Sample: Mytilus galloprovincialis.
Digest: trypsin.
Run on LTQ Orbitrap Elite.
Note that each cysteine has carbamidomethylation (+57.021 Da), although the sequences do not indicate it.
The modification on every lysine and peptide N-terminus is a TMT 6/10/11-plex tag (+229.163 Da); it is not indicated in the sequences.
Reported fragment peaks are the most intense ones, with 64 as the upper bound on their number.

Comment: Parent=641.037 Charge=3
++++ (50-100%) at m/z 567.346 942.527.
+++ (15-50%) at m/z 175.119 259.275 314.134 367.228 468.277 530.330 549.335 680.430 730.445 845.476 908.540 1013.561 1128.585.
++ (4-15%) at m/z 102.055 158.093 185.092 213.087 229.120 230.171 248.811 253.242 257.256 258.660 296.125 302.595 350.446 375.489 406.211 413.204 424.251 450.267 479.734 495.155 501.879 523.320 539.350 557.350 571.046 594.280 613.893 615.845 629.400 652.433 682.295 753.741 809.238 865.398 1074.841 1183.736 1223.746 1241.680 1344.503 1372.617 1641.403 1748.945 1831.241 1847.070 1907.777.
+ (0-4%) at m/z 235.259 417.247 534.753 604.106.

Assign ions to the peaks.
175.119 [y1]; 417.247 [y3]; 530.330 [y4]; 629.400 [y5]; 730.445 [y6]; 845.476 [y7]; 942.527 [y8]; 1013.561 [y9]; 1128.585 [y10]; 1241.680 [y11]; 367.228 [b1]; 468.277 [b2]; 567.346 [b3]; 680.430 [b4]; 908.540 [b6]; 158.093 [y1-NH3]; 450.267 [b2-H2O]; 549.335 [b3-H2O]; 539.350 [a3]; 652.433 [a4]; 185.092 [int PD-CO]; 213.087 [int PD]; 229.120 [int LD]; 296.125 [int PDT-H2O]; 314.134 [int PDT]; 413.204 [int PDTV]; 102.055 [immonium E]; 230.171 [intact tag]

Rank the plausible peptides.
* HTVILDAPDTVLIER | near certain